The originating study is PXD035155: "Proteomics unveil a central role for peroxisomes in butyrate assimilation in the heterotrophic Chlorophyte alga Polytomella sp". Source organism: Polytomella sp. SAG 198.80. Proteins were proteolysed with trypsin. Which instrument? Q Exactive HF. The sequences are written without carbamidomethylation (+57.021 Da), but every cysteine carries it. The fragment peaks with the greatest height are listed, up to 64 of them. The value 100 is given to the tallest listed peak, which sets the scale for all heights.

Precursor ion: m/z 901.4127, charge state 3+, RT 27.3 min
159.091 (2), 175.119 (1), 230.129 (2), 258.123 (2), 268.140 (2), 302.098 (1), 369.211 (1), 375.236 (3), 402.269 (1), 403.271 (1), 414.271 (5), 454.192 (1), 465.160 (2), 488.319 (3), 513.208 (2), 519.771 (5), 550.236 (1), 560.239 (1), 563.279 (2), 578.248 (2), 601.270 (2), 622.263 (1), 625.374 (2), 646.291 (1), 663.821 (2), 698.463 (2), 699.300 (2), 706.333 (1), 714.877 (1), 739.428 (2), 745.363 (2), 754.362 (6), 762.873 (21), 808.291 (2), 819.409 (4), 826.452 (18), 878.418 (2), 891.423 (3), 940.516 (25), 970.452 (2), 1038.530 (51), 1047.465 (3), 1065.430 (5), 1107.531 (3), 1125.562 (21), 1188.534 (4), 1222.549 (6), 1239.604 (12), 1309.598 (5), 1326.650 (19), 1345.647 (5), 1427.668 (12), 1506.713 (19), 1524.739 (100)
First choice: WAAGSGAYGEDLPTSNSPDSNHLSIR
ID confidence: very likely, 90%
PTMs: none; Error: -7.6 ppm; Intensity explained: 80%; Bonds covered: 15 of 25; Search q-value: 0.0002; Protein match: tRNA synthetases class I catalytic domain-containing protein (PPAR00522_LOCUS7751, A0A7S0UX92); Precursor neutral mass: 2701.216 Da; Residues the ladder does not order: W1-A2, A3-A7, Y8-D11, P18-D19, S24-I25
Fragment assignments:
1524.74 y14+
1038.53 y9+
1125.56 y10+
762.87 y14++
1326.65 y12+
1506.71 y14-H2O+
826.45 y7+
1427.67 y13+
1239.60 y11+
754.36 y14-NH3++
1309.60 y12-NH3+
1065.43 b11+
519.77 y9++
819.41 y15++
375.24 y3+
488.32 y4+
739.43 y6+
230.13 a2+
258.12 b2+
663.82 y12++
465.16 int. YGED
159.09 immonium W
625.37 y5+
601.27 b7+
563.28 y10++
175.12 y1+
302.10 int. GED